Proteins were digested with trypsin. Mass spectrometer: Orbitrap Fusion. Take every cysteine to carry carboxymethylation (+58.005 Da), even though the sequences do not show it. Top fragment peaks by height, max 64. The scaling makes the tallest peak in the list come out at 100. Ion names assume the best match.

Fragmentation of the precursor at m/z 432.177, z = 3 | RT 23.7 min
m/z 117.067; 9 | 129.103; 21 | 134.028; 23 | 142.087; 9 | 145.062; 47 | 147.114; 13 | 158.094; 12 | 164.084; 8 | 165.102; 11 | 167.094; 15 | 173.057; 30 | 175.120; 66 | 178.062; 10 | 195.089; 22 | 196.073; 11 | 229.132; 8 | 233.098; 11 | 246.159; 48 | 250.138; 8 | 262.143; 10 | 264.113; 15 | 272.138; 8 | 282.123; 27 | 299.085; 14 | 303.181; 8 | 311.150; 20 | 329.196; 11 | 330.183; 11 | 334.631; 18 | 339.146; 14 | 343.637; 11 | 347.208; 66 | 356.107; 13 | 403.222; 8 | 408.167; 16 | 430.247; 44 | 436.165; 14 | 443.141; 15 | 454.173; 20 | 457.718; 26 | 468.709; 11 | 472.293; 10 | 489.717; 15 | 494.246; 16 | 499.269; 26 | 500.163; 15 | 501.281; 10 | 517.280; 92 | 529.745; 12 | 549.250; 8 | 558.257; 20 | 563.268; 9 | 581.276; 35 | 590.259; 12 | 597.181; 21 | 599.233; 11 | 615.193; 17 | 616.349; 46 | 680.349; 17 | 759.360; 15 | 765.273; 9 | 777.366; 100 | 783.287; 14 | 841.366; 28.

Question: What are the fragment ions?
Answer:
175.120,y1
246.159,y2
347.208,y3
494.246,y4
581.276,y5
680.349,y6
841.366,y7
489.717,y8(2+)
590.259,y11(2+)
173.057,b2
454.173,b5
615.193,b6
158.094,y1-NH3
229.132,y2-NH3
329.196,y3-H2O
330.183,y3-NH3
165.102,y3-H2O(2+)
430.247,y4-CH4SO
517.280,y5-CH4SO
563.268,y5-H2O
616.349,y6-CH4SO
777.366,y7-CH4SO
457.718,y8-CH4SO(2+)
558.257,y11-CH4SO(2+)
436.165,b5-H2O
597.181,b6-H2O
783.287,b8-H2O
145.062,a2
167.094,GH-CO internal
195.089,GH internal
264.113,SGH-H2O internal
282.123,SGH internal
299.085,HC internal
339.146,GSGH internal
356.107,GHC internal
443.141,SGHC internal

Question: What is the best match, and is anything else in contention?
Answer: N(deam)GSGHCVSM(ox)TAR
P(correct): 0.99

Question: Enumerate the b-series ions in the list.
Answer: b2, b5 and b6.

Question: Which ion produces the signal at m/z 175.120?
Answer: m/z 175.120 corresponds to y1, i.e. the last residue (R), charge 1+.

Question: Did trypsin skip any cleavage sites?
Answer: None were missed.

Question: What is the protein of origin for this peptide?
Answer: Proteoglycan 3 (LOC100625180, A0A4X1VK24), residues 194 to 205; the same sequence is also encoded elsewhere (other genes: 3).